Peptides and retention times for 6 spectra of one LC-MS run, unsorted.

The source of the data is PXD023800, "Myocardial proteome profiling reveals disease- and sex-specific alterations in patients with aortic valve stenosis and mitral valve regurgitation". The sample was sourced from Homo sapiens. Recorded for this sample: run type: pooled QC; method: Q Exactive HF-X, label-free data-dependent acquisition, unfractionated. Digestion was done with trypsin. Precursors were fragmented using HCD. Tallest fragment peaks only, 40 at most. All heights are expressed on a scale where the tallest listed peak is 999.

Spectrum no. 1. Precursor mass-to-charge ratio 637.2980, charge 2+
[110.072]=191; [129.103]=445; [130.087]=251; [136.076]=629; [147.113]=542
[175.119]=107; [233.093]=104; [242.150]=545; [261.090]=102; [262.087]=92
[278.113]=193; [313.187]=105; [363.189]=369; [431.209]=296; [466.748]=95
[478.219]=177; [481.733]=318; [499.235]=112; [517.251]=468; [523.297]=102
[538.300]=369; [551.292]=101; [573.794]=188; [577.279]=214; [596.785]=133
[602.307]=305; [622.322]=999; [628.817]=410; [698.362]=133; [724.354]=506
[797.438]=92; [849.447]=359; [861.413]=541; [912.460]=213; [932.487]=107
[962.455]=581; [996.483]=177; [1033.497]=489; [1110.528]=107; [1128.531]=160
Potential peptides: {"YNM[+15.9949]GGIPTNYK": "99%"}
Marked peaks:
[110.072]=191 = n/a; [129.103]=445 = y1-H2O+; [130.087]=251 = y1-NH3+; [136.076]=629 = imm(Y); [147.113]=542 = y1+
[175.119]=107 = n/a; [233.093]=104 = n/a; [242.150]=545 = n/a; [261.090]=102 = b2-NH3+; [262.087]=92 = int M[+15.9949]GG
[278.113]=193 = b2+; [313.187]=105 = n/a; [363.189]=369 = n/a; [431.209]=296 = n/a; [466.748]=95 = n/a
[478.219]=177 = n/a; [481.733]=318 = n/a; [499.235]=112 = n/a; [517.251]=468 = n/a; [523.297]=102 = n/a
[538.300]=369 = n/a; [551.292]=101 = n/a; [573.794]=188 = n/a; [577.279]=214 = n/a; [596.785]=133 = n/a
[602.307]=305 = n/a; [622.322]=999 = y5+; [628.817]=410 = n/a; [698.362]=133 = n/a; [724.354]=506 = n/a
[797.438]=92 = n/a; [849.447]=359 = y8+; [861.413]=541 = n/a; [912.460]=213 = n/a; [932.487]=107 = y9-CH4SO+
[962.455]=581 = n/a; [996.483]=177 = y9+; [1033.497]=489 = n/a; [1110.528]=107 = y10+; [1128.531]=160 = n/a
RT (min): 59.2

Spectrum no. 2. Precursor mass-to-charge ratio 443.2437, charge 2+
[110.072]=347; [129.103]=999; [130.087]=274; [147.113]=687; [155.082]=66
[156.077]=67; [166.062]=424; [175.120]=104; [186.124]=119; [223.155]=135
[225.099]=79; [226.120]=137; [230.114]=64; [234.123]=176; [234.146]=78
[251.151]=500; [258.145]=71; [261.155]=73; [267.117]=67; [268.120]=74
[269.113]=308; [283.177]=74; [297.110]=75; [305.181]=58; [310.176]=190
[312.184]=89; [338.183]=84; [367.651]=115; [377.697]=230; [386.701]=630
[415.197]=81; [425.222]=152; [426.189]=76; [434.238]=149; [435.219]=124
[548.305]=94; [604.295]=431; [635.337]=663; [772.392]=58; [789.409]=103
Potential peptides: {"IHSLSSNK": "99%"}
Marked peaks:
[110.072]=347 = imm(H); [129.103]=999 = y1-H2O+; [130.087]=274 = y1-NH3+; [147.113]=687 = y1+; [155.082]=66 = n/a
[156.077]=67 = n/a; [166.062]=424 = n/a; [175.120]=104 = n/a; [186.124]=119 = n/a; [223.155]=135 = a2+
[225.099]=79 = int HS; [226.120]=137 = n/a; [230.114]=64 = n/a; [234.123]=176 = n/a; [234.146]=78 = n/a
[251.151]=500 = b2+; [258.145]=71 = n/a; [261.155]=73 = y2+; [267.117]=67 = n/a; [268.120]=74 = n/a
[269.113]=308 = n/a; [283.177]=74 = n/a; [297.110]=75 = n/a; [305.181]=58 = n/a; [310.176]=190 = n/a
[312.184]=89 = n/a; [338.183]=84 = b3+; [367.651]=115 = n/a; [377.697]=230 = y7-H2O++; [386.701]=630 = y7++
[415.197]=81 = n/a; [425.222]=152 = n/a; [426.189]=76 = n/a; [434.238]=149 = p-H2O++; [435.219]=124 = y4+
[548.305]=94 = y5+; [604.295]=431 = n/a; [635.337]=663 = y6+; [772.392]=58 = y7+; [789.409]=103 = n/a
RT (min): 0.5

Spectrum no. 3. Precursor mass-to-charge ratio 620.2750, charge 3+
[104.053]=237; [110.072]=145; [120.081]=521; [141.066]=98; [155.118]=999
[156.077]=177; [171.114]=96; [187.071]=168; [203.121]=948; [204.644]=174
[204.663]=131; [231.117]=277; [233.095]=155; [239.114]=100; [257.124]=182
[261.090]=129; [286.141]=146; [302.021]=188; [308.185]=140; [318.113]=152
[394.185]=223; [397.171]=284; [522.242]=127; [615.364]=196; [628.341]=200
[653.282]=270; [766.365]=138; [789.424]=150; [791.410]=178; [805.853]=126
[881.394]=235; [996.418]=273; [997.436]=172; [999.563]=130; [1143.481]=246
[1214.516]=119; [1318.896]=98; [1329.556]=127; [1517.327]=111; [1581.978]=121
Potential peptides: {"VMEGLDAFDDLMQHTH": "99%"}
Marked peaks:
[104.053]=237 = imm(M); [110.072]=145 = imm(H); [120.081]=521 = imm(F); [141.066]=98 = n/a; [155.118]=999 = n/a
[156.077]=177 = y1+; [171.114]=96 = int GL; [187.071]=168 = int EG; [203.121]=948 = a2+; [204.644]=174 = n/a
[204.663]=131 = n/a; [231.117]=277 = b2+; [233.095]=155 = int ME-CO; [239.114]=100 = y2-H2O+; [257.124]=182 = y2+
[261.090]=129 = int ME; [286.141]=146 = int GLD; [302.021]=188 = n/a; [308.185]=140 = n/a; [318.113]=152 = int MEG
[394.185]=223 = y3+; [397.171]=284 = n/a; [522.242]=127 = y4+; [615.364]=196 = n/a; [628.341]=200 = n/a
[653.282]=270 = y5+; [766.365]=138 = y6+; [789.424]=150 = n/a; [791.410]=178 = n/a; [805.853]=126 = y14-H2O++
[881.394]=235 = y7+; [996.418]=273 = y8+; [997.436]=172 = n/a; [999.563]=130 = n/a; [1143.481]=246 = y9+
[1214.516]=119 = y10+; [1318.896]=98 = n/a; [1329.556]=127 = y11+; [1517.327]=111 = n/a; [1581.978]=121 = n/a
RT (min): 185.8

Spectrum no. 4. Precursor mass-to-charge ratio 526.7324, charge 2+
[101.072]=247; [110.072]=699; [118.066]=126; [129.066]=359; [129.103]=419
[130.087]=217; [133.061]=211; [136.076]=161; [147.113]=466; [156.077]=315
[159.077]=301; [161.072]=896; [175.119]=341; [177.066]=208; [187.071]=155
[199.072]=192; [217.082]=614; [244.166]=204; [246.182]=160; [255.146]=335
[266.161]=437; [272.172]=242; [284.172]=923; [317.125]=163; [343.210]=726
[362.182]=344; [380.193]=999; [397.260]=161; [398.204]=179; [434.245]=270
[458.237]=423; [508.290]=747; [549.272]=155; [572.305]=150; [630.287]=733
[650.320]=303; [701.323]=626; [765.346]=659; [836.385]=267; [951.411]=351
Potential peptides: {"TN[+0.9840]ADTDGMVK": "99%"}
Marked peaks:
[101.072]=247 = n/a; [110.072]=699 = n/a; [118.066]=126 = n/a; [129.066]=359 = n/a; [129.103]=419 = y1-H2O+
[130.087]=217 = y1-NH3+; [133.061]=211 = n/a; [136.076]=161 = n/a; [147.113]=466 = y1+; [156.077]=315 = n/a
[159.077]=301 = n/a; [161.072]=896 = n/a; [175.119]=341 = n/a; [177.066]=208 = n/a; [187.071]=155 = n/a
[199.072]=192 = b2-H2O+; [217.082]=614 = b2+; [244.166]=204 = n/a; [246.182]=160 = y2+; [255.146]=335 = n/a
[266.161]=437 = n/a; [272.172]=242 = n/a; [284.172]=923 = n/a; [317.125]=163 = n/a; [343.210]=726 = n/a
[362.182]=344 = n/a; [380.193]=999 = n/a; [397.260]=161 = n/a; [398.204]=179 = n/a; [434.245]=270 = y4+
[458.237]=423 = n/a; [508.290]=747 = n/a; [549.272]=155 = y5+; [572.305]=150 = n/a; [630.287]=733 = n/a
[650.320]=303 = y6+; [701.323]=626 = n/a; [765.346]=659 = y7+; [836.385]=267 = y8+; [951.411]=351 = y9+
RT (min): 36.5

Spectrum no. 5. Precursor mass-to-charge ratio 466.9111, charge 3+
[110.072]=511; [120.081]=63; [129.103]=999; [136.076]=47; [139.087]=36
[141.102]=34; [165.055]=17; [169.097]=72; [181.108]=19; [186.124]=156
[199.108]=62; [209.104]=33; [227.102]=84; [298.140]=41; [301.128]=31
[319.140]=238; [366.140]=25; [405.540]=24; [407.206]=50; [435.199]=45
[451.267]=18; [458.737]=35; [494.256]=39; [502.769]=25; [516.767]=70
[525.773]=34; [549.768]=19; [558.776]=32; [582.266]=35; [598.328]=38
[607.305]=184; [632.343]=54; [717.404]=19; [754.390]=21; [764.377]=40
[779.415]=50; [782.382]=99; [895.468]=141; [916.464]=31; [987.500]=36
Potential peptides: {"GKPEAHFSLIHY": "99%"}
Marked peaks:
[110.072]=511 = imm(H); [120.081]=63 = imm(F); [129.103]=999 = n/a; [136.076]=47 = imm(Y); [139.087]=36 = n/a
[141.102]=34 = n/a; [165.055]=17 = n/a; [169.097]=72 = b2-NH3+; [181.108]=19 = int AH-CO; [186.124]=156 = b2+
[199.108]=62 = int PE-CO; [209.104]=33 = int AH; [227.102]=84 = int PE; [298.140]=41 = int PEA; [301.128]=31 = y2-H2O+
[319.140]=238 = y2+; [366.140]=25 = n/a; [405.540]=24 = n/a; [407.206]=50 = n/a; [435.199]=45 = int PEAH
[451.267]=18 = int SLIH; [458.737]=35 = y7++; [494.256]=39 = y8++; [502.769]=25 = n/a; [516.767]=70 = n/a
[525.773]=34 = n/a; [549.768]=19 = y9-H2O++; [558.776]=32 = y9++; [582.266]=35 = int PEAHF; [598.328]=38 = n/a
[607.305]=184 = y10++; [632.343]=54 = y5+; [717.404]=19 = n/a; [754.390]=21 = n/a; [764.377]=40 = n/a
[779.415]=50 = y6+; [782.382]=99 = n/a; [895.468]=141 = n/a; [916.464]=31 = y7+; [987.500]=36 = y8+
RT (min): 83.1

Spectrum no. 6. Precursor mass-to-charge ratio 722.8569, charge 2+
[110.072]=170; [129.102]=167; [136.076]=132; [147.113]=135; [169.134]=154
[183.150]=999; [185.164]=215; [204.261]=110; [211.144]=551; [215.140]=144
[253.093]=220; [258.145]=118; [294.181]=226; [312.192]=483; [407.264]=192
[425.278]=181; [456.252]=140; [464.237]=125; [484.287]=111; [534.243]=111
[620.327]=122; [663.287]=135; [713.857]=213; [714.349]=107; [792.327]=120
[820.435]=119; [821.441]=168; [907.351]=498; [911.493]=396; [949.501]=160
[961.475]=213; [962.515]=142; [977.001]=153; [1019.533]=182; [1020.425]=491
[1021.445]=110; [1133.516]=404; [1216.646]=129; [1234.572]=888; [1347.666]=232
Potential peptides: {"PLTLIDEEEEEK": "99%"}
Marked peaks:
[110.072]=170 = n/a; [129.102]=167 = y1-H2O+; [136.076]=132 = n/a; [147.113]=135 = y1+; [169.134]=154 = n/a
[183.150]=999 = a2+; [185.164]=215 = n/a; [204.261]=110 = n/a; [211.144]=551 = b2+; [215.140]=144 = int LT
[253.093]=220 = n/a; [258.145]=118 = y2-H2O+; [294.181]=226 = b3-H2O+; [312.192]=483 = b3+; [407.264]=192 = b4-H2O+
[425.278]=181 = b4+; [456.252]=140 = n/a; [464.237]=125 = n/a; [484.287]=111 = n/a; [534.243]=111 = y4+
[620.327]=122 = n/a; [663.287]=135 = y5+; [713.857]=213 = p-H2O++; [714.349]=107 = p-NH3++; [792.327]=120 = y6+
[820.435]=119 = n/a; [821.441]=168 = n/a; [907.351]=498 = y7+; [911.493]=396 = n/a; [949.501]=160 = n/a
[961.475]=213 = n/a; [962.515]=142 = n/a; [977.001]=153 = n/a; [1019.533]=182 = n/a; [1020.425]=491 = y8+
[1021.445]=110 = n/a; [1133.516]=404 = y9+; [1216.646]=129 = n/a; [1234.572]=888 = y10+; [1347.666]=232 = y11+
RT (min): 113.4